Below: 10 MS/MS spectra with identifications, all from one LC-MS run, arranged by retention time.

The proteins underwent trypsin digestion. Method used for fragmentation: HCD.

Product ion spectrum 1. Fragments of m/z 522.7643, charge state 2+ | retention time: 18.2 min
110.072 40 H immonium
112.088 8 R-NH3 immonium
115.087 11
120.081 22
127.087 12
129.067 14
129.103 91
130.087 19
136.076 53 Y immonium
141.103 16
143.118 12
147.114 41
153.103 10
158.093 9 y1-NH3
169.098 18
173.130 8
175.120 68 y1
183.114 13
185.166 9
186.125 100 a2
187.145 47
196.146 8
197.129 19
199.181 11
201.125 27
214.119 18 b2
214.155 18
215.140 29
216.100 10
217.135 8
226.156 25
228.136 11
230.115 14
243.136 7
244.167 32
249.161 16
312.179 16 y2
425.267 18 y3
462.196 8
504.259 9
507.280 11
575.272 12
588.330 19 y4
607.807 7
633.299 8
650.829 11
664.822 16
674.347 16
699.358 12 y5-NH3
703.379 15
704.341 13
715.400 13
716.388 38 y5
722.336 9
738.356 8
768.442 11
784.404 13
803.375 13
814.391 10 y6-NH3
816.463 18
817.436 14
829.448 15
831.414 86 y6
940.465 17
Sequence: NVDQYIHR - 0.99
Bonds covered: 6 of 7; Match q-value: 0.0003; Order not fixed by the main ion series: N1-V2

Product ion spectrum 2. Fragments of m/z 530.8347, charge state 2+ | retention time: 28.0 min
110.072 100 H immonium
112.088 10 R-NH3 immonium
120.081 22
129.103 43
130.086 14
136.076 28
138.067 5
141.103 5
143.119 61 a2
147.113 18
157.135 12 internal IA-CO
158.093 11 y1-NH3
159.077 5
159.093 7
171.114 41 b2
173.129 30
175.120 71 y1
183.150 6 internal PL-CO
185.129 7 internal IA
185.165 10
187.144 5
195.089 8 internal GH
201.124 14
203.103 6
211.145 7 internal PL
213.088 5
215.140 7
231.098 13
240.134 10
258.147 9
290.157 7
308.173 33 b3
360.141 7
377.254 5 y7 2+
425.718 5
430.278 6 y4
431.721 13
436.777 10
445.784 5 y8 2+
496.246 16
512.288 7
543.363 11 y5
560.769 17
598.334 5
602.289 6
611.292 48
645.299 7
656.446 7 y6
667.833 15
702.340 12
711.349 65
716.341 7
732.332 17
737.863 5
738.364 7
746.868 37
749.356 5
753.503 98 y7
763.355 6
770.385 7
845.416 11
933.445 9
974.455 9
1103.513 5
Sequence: LGHPLIAAIR - 0.99
Bonds covered: 6 of 9; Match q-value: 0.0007; Order not fixed by the main ion series: L1-G2, A7-I9

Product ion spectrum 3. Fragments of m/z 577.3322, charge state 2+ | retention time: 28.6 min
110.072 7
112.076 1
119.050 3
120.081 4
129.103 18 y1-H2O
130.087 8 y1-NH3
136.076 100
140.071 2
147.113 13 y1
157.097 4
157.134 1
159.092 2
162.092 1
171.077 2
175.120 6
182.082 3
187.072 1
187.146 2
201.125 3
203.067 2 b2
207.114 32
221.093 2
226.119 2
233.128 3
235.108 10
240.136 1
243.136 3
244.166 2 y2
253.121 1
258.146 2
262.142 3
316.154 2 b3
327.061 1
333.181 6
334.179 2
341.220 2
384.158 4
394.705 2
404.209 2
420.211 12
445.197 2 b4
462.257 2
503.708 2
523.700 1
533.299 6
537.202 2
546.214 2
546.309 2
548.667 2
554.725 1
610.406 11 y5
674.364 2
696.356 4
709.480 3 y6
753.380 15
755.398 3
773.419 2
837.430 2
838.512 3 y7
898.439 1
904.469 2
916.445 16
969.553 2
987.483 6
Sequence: SDLEVPLRPK - 0.90
Bonds covered: 6 of 9; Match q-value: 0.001; Order not fixed by the main ion series: S1-D2, P6-R8

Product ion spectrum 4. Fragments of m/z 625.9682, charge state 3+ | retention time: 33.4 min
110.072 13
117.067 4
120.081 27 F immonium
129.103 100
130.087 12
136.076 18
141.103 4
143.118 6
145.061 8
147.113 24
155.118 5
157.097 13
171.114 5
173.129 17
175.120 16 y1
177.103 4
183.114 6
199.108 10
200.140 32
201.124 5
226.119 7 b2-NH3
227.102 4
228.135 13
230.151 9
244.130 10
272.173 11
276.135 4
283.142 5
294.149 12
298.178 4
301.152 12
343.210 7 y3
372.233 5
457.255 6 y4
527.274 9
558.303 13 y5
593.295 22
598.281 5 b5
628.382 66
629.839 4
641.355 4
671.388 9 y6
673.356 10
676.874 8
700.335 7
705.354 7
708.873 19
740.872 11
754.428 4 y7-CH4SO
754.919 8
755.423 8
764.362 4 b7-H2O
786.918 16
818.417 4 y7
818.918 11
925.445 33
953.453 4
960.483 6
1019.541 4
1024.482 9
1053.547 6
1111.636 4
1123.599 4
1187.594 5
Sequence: KNEPEPSFEM[+15.9949]LTNPAR - 0.90
Bonds covered: 7 of 15; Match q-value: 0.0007; Order not fixed by the main ion series: K1-E5, P6-E9, P14-A15

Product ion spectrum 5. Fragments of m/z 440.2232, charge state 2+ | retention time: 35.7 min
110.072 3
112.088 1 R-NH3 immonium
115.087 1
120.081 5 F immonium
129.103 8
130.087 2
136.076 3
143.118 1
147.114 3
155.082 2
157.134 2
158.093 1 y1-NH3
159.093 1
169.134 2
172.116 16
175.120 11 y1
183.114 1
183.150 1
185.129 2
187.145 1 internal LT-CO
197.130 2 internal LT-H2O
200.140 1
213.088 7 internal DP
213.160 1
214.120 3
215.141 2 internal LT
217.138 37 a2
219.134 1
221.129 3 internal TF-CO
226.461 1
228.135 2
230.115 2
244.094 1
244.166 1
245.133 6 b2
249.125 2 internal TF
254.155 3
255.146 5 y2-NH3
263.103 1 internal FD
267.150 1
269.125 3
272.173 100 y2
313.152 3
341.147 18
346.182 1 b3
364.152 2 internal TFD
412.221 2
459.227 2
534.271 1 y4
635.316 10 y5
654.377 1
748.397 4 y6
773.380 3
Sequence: MLTFDPR - 0.98
Bonds covered: 5 of 6; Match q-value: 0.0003; Order not fixed by the main ion series: F4-D5

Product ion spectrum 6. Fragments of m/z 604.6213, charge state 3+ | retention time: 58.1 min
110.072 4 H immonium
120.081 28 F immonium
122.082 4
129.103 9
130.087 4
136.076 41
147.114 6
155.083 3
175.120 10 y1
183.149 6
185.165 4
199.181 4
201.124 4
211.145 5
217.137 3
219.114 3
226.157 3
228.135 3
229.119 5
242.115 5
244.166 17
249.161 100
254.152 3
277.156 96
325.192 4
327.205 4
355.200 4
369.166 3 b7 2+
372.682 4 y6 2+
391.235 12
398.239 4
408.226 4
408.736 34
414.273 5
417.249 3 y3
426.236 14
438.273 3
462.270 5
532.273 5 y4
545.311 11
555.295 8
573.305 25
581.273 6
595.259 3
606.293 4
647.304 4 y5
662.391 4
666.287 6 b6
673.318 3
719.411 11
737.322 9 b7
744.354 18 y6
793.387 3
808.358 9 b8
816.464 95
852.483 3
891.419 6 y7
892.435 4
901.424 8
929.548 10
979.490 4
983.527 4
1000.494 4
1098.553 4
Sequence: HNDDIAAALFPDDLER - 0.90
Bonds covered: 9 of 15; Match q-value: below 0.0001; Order not fixed by the main ion series: H1-A6, L14-E15
Another precursor seems to contribute: IYIPGSLAFPK, charge 2, m/z 603.35; its peaks: y1 147.11, y2 244.17, b2 277.16, y3 391.24, y4 462.27, y6 662.39, y7 719.41, y8 816.46, y9 929.55

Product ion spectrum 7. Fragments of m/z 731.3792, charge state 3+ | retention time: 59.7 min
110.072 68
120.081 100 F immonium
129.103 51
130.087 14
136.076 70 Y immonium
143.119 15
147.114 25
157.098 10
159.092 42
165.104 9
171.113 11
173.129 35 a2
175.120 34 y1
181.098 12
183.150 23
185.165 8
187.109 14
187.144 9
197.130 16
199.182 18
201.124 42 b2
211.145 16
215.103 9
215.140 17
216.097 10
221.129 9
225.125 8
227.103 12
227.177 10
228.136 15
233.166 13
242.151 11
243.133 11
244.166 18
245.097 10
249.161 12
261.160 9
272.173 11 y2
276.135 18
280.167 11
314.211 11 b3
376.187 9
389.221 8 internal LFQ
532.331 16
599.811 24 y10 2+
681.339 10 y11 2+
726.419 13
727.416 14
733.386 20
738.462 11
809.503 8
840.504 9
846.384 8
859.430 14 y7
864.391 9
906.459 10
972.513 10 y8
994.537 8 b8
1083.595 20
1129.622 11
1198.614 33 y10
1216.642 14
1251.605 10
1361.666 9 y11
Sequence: SLLFQIEYPEIEDNTKPR - 0.90
Bonds covered: 8 of 17; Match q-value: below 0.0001; Order not fixed by the main ion series: S1-L2, F4-E7, P9-E10, E12-K16

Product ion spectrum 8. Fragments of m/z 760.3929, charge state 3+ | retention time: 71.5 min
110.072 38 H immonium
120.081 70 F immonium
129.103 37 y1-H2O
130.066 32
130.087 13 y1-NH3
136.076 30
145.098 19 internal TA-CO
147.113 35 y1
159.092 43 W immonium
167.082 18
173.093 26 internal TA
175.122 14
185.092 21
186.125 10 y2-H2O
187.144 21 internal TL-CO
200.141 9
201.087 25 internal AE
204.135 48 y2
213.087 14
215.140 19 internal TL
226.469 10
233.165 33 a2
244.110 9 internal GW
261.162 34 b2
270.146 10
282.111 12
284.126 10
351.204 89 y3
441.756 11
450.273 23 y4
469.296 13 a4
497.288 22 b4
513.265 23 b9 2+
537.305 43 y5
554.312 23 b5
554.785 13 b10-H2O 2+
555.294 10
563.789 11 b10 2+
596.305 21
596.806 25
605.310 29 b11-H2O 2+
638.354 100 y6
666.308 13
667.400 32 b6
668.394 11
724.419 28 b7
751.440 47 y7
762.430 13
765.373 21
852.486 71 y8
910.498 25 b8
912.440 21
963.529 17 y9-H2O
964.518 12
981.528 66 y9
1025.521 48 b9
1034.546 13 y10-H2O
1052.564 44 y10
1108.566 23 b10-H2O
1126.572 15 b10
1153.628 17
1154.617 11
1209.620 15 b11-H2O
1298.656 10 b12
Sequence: IFVHGLGWDTTAETLTSVFGK - 0.99
Bonds covered: 18 of 20; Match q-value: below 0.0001; Order not fixed by the main ion series: I1-F2, V3-H4

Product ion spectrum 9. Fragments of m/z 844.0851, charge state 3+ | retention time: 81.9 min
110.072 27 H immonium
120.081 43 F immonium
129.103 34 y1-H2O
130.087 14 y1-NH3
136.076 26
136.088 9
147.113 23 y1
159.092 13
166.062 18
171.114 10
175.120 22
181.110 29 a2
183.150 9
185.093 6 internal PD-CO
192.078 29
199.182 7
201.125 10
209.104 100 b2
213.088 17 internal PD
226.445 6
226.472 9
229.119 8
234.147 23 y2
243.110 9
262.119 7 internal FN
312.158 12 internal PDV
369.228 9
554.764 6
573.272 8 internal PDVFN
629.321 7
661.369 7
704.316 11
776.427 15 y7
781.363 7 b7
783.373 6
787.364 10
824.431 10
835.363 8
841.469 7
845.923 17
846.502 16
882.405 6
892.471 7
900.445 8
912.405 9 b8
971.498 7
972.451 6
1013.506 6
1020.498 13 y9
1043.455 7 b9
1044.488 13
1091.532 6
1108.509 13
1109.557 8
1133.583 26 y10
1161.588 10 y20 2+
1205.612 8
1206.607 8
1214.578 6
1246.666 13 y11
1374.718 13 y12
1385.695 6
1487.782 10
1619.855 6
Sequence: AHPDVFNMMLQILEDGRLTDSK - 0.99
Bonds covered: 11 of 21; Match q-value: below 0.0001; Order not fixed by the main ion series: A1-H2, P3-N7, E14-D15, G16-D20

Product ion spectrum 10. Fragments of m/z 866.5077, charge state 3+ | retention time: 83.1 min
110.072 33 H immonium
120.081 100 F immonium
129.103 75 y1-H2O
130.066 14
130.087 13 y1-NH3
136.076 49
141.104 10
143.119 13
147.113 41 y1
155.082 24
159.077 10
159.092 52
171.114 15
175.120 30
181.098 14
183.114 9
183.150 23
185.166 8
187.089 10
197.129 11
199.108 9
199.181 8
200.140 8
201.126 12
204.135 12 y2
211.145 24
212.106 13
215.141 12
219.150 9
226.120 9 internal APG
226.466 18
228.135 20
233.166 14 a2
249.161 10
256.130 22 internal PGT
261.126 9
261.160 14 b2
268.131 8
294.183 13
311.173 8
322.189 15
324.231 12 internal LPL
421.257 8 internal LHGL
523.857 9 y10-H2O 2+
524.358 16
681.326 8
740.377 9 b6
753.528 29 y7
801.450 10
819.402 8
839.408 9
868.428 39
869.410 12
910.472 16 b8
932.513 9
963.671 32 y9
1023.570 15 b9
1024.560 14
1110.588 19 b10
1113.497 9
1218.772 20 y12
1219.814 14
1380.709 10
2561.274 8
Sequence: FINDLHGLISPTAPGTPLPLILLGK - 0.90
Bonds covered: 10 of 24; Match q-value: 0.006; Order not fixed by the main ion series: F1-I2, N3-H6, G7-L8, P11-A13, P14-T16, P17-L18, P19-L23